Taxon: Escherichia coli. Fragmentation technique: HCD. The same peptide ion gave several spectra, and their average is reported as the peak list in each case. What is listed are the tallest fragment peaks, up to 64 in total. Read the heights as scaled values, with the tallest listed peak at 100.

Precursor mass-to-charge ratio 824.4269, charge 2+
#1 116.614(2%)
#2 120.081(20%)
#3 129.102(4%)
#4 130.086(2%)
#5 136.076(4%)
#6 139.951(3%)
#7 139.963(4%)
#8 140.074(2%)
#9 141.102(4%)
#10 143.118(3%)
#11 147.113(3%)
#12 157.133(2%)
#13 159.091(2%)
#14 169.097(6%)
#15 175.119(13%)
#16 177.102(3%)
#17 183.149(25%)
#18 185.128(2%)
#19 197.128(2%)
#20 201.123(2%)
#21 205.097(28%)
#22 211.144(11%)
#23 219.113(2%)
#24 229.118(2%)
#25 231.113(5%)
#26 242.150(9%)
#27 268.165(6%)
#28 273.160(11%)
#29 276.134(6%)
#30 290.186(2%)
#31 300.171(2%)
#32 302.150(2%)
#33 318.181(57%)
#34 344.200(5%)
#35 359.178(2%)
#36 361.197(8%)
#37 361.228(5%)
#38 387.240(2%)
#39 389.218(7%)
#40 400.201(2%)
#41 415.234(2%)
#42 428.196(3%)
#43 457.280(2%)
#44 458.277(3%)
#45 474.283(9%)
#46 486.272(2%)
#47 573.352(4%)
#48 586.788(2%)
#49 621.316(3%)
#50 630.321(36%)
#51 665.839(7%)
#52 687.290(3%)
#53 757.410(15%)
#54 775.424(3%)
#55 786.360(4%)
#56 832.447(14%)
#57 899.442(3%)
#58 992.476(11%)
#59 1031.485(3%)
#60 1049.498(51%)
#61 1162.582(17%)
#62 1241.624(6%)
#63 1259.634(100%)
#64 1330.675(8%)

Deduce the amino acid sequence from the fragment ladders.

A neutral mass of 1646.839 Da follows from the precursor at m/z 824.4269 with charge 2+.

For the y series, read from the C-terminus and start from water plus a proton (19.018):
y1 175.119: +156.101 = R
y2 361.197: +186.078 = W
y3 474.283: +113.086 = L/I
y4 573.352: +99.069 = V
y? 775.424: +202.072 = a gap consistent with A + M, or C + V, or D + S
y? 832.447: +57.023 = G
y? 992.476: +160.029 = a gap consistent with C + G
y? 1049.498: +57.022 = G
y? 1162.582: +113.084 = L/I
y? 1259.634: +97.052 = P
y? 1330.675: +71.041 = A
Step from the final y ion to the whole peptide (MH+): 317.17 = unidentified residues

Reading the b ions from the N-terminus, with a proton (1.007) as the start:
b2 205.097: +204.090 = a gap consistent with F + G
b3 318.181: +113.084 = L/I
b4 389.218: +71.037 = A
b5 486.272: +97.054 = P

Result: [gap 204.090]LAPLG[gap 160.029]G[gap 202.072]VLWR, incomplete where a mass is shown. Each L may be isoleucine.

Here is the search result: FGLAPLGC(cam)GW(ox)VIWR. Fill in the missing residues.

FG accounts for the 204.090 gap (calc. 204.090).
C(cam) accounts for the 160.029 gap (calc. 160.031).
W(ox) accounts for the 202.072 gap (calc. 202.074).
Its calculated mass is 1646.839 Da, and the precursor gives 1646.839.

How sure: very high
Matched peaks: 120.081 is immonium F, 141.102 is int(AP-28), 157.133 is int(LA-28), 159.091 is immonium W, 169.097 is int(AP), 175.119 is y1, 177.102 is a2, 183.149 is int(PL-28), 185.128 is int(LA), 205.097 is b2, 211.144 is int(PL), 242.150 is int(GLA), 268.165 is int(PLG), 290.186 is a3, 300.171 is b3-18, 302.150 is int(W(ox)V), 318.181 is b3, 361.197 is y2, 361.228 is a4, 389.218 is b4, 415.234 is int(W(ox)VI), 428.196 is int(PLGC(cam)), 458.277 is a5, 474.283 is y3, 486.272 is b5, 573.352 is y4, 630.321 is y10^2, 665.839 is y11^2, 687.290 is int(PLGC(cam)GW(ox)), 775.424 is y5, 832.447 is y6, 992.476 is y7, 1049.498 is y8, 1162.582 is y9, 1259.634 is y10, 1330.675 is y11